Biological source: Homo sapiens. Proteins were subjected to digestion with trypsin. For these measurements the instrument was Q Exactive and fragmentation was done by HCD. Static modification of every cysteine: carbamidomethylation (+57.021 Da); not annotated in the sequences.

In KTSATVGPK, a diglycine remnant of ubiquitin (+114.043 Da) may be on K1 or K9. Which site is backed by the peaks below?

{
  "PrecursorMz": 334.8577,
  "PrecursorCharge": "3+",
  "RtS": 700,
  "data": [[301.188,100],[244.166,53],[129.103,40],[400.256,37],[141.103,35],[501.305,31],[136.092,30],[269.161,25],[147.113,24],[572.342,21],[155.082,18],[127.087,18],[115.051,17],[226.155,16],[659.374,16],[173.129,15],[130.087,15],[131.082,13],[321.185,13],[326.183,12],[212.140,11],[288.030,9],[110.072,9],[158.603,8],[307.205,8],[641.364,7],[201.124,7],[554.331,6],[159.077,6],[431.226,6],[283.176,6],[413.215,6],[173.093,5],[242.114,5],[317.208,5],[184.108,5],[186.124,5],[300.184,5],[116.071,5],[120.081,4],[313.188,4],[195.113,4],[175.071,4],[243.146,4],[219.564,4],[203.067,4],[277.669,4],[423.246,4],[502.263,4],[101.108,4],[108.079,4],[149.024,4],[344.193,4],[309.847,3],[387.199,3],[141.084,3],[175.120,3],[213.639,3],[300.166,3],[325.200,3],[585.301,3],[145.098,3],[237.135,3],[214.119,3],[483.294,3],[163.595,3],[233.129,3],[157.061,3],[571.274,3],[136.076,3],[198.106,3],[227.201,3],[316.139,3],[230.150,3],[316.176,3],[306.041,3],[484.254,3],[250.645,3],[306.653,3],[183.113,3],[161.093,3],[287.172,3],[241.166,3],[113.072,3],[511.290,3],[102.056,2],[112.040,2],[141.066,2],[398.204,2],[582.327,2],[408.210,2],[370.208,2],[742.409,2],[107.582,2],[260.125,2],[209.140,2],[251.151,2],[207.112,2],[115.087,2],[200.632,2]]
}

Putting the modification on K1 matches y2+ at 244.166, y3+ at 301.188 and y4+ at 400.256; putting it on K9 does not. With the modification at K1, the peptide reads K(+114.04)TSATVGPK.

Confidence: 99%
Peak labels:
m/z 301.188: y3+
m/z 244.166: y2+
m/z 129.103: y1-H2O+
m/z 400.256: y4+
m/z 501.305: y5+
m/z 147.113: y1+
m/z 572.342: y6+
m/z 155.082: internal GP
m/z 127.087: internal GP-CO
m/z 226.155: y2-H2O+
m/z 659.374: y7+
m/z 173.129: internal TV-CO
m/z 130.087: y1-NH3+
m/z 131.082: internal SA-CO
m/z 321.185: y7-H2O++
m/z 326.183: b2-H2O+
m/z 641.364: y7-H2O+
m/z 201.124: internal TV
m/z 554.331: y6-H2O+
m/z 159.077: internal SA
m/z 431.226: b3+
m/z 283.176: y3-H2O+
m/z 413.215: b3-H2O+
m/z 173.093: internal AT
m/z 242.114: internal TSA-H2O
m/z 277.669: y6-H2O++
m/z 502.263: b4+
m/z 101.108: imm. K
m/z 344.193: b2+
m/z 585.301: b5-H2O+
m/z 145.098: internal AT-CO
m/z 483.294: y5-H2O+
m/z 163.595: b2-H2O++
m/z 484.254: b4-H2O+
m/z 183.113: internal TV-H2O
m/z 141.066: internal SA-H2O
m/z 742.409: y8-H2O+
m/z 260.125: internal TSA
m/z 207.112: b3-H2O++
m/z 200.632: y4++